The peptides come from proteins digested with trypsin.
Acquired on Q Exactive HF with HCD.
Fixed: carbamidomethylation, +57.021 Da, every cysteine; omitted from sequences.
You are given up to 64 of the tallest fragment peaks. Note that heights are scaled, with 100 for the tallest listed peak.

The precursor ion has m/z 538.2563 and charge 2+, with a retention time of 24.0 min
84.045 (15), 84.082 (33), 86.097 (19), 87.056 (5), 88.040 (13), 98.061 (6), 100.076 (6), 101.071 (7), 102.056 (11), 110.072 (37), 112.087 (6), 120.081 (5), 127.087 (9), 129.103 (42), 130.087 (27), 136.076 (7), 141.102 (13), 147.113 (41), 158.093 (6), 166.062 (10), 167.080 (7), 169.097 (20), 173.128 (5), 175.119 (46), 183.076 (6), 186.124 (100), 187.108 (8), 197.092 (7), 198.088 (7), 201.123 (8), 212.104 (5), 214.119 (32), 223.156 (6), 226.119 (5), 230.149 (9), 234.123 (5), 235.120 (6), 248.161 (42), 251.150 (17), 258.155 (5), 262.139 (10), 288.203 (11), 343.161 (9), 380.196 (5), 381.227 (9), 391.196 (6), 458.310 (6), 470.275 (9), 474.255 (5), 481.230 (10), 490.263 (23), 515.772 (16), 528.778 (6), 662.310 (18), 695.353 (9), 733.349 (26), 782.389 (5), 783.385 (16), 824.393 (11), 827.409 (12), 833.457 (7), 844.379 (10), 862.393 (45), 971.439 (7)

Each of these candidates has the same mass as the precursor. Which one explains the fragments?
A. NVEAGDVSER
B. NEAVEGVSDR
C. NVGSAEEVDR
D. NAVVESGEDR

It's A: NVEAGDVSER.

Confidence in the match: 99%
Fragment annotation:
84.05 Imm-E-H2O
87.06 a1
88.04 Imm-D
102.06 Imm-E
112.09 Imm-R-NH3
158.09 y1-NH3
175.12 y1
186.12 a2
197.09 b2-NH3
214.12 b2
343.16 b3
391.20 y3
481.23 y9 2+
490.26 y4
662.31 y6
733.35 y7
844.38 y8-H2O
862.39 y8